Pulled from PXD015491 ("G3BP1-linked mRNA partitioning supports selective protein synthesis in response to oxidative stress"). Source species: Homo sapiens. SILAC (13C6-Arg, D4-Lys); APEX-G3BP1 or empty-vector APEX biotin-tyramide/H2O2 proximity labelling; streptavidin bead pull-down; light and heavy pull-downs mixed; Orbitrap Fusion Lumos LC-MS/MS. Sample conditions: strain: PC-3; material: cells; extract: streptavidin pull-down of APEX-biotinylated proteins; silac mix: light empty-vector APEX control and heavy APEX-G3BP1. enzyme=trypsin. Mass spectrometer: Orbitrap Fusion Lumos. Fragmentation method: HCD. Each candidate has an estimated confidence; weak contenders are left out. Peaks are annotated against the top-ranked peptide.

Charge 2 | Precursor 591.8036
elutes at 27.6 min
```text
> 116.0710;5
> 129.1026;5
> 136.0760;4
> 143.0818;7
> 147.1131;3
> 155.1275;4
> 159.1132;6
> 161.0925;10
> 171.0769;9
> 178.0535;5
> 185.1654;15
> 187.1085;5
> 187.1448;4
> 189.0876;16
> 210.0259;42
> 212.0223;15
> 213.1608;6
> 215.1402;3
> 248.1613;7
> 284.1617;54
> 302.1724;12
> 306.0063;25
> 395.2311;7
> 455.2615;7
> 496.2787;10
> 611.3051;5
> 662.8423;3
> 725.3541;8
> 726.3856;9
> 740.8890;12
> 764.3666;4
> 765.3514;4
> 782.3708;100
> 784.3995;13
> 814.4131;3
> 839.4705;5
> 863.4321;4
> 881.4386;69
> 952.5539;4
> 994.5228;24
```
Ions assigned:
129.1026 y_1-H2O
136.0760 imm(Y)
147.1131 y_1
159.1132 int SV-CO
161.0925 a_2
171.0769 b_2-H2O
185.1654 int IV-CO
187.1085 int SV
187.1448 int TI-CO
189.0876 b_2
213.1608 int IV
215.1402 int TI
284.1617 b_3-H2O
302.1724 b_3
496.2787 y_4
725.3541 y_6
764.3666 y_7-H2O
765.3514 y_7-NH3
782.3708 y_7
863.4321 y_8-H2O
881.4386 y_8
994.5228 y_9
Top hit: STIVGD[Carbamidomethyl]GSVYK
Assignment confidence: 55%
Next best: STIGVD[Carbamidomethyl]GSVYK (confidence 20%)
The order of two neighbouring residues is in doubt.
Precursor neutral mass: 1181.593 Da